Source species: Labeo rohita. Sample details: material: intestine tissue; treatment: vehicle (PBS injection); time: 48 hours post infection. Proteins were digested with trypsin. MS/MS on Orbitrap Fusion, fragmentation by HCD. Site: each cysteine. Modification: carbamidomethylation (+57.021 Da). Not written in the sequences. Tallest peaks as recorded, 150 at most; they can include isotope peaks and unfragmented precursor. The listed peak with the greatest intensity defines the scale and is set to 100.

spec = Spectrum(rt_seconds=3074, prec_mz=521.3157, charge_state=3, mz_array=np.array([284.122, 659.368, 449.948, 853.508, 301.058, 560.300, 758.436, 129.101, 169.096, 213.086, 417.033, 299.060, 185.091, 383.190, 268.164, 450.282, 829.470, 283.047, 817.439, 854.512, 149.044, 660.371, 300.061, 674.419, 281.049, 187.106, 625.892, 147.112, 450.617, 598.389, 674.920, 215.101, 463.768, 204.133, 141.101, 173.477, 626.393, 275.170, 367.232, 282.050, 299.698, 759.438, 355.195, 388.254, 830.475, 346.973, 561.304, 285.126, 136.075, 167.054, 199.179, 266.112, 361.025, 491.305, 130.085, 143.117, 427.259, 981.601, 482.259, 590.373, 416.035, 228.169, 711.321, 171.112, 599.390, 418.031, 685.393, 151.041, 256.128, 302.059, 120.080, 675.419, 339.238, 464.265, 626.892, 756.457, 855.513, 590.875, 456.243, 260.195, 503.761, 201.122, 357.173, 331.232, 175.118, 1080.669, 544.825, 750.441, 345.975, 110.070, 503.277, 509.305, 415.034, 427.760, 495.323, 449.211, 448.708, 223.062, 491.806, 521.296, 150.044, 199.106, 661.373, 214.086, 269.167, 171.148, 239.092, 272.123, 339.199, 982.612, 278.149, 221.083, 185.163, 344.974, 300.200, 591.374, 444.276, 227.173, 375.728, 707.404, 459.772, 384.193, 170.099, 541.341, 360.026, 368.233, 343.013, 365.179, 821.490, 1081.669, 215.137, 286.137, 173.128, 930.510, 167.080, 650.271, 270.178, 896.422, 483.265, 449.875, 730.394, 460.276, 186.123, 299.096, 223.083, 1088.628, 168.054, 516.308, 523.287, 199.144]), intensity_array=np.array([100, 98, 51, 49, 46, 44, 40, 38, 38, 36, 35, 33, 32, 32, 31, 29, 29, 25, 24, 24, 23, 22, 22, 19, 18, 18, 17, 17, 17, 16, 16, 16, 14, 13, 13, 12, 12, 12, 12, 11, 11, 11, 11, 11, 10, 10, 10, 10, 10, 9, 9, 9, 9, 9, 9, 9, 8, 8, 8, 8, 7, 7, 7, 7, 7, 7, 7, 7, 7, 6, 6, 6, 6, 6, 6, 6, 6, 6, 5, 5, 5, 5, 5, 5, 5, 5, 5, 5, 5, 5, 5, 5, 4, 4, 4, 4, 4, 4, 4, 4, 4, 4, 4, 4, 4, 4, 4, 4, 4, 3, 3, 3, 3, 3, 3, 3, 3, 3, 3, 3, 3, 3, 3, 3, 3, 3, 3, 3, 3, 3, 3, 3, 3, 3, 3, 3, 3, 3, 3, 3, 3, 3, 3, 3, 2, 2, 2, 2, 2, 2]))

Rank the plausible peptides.
VDPAVVKPSAPAVALK
Match confidence: 99%
Also possible: none

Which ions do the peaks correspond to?
129.101 y1-18, 130.085 y1-17, 147.112 y1, 187.106 a2, 215.101 b2, 260.195 y2, 299.698 y6^2+, 300.200 y6^2+ 13C, 331.232 y3, 355.195 a4, 365.179 b4-18, 383.190 b4, 384.193 b4 13C, 427.259 y9^2+, 427.760 y9^2+ 13C, 449.948 y14^3+, 450.282 y14^3+ 13C, 450.617 y14^3+ 13C2, 482.259 b5, 483.265 b5 13C, 491.305 y10^2+, 491.806 y10^2+ 13C, 590.373 y12^2+, 590.875 y12^2+ 13C, 591.374 y12^2+ 13C2, 598.389 y6, 599.390 y6 13C, 625.892 y13^2+, 626.393 y13^2+ 13C, 626.892 y13^2+ 13C2, 674.419 y14^2+, 674.920 y14^2+ 13C, 675.419 y14^2+ 13C2, 756.457 y8, 853.508 y9, 854.512 y9 13C, 855.513 y9 13C2, 981.601 y10, 982.612 y10 13C, 1080.669 y11, 1081.669 y11 13C